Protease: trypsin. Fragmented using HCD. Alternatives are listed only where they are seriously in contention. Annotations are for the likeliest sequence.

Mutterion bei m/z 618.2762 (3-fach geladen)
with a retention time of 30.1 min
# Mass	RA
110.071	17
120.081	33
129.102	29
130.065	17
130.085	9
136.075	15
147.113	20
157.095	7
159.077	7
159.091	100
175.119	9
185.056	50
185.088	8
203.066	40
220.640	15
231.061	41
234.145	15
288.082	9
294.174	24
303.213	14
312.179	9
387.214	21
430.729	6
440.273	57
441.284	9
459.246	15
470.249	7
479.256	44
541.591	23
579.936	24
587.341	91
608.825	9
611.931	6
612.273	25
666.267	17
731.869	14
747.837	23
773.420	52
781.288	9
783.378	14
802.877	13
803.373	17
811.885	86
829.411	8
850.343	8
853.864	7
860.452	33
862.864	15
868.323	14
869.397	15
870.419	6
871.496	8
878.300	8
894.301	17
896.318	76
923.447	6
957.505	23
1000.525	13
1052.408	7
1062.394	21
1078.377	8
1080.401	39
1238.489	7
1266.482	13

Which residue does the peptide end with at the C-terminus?
K, lysine.

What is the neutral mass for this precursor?
1851.807 Da, obtained as 3 × (m/z − 1.00728).

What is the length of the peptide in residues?
Number of residues: 15.

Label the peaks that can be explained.
ion	m/z
y1 +K	147.113
y2 +R	303.213
y3 +H	440.273
y3++	220.640
y4 +F	587.341
y4++	294.174
y5 +W	773.420
y5++	387.214
y6 +S	860.452
y6++	430.729
y7 +P	957.505
y7++	479.256
y11++	731.869
y12++ +C	783.378
y13++ +G	811.885
y13+++	541.591
y14++ +D	869.397
y14+++	579.936
b2 +DD	231.061
b3 +G	288.082
b8	896.318
b10 +PS	1080.401
b11 +W	1266.482
b14++ +FHR	853.864
y1-H2O	129.102
y1-NH3	130.085
y7-H2O++	470.249
y13-H2O++	802.877
y13-NH3++	803.373
b10-H2O	1062.394
a2	203.066
a8	868.323
a10	1052.408
a11	1238.489
prec-H2O+++	612.273
immonium H	110.071
immonium F	120.081
immonium Y	136.075
immonium W	159.091

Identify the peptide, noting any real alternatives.
DDGCYRGEPSWFHRK (confidence 0.99)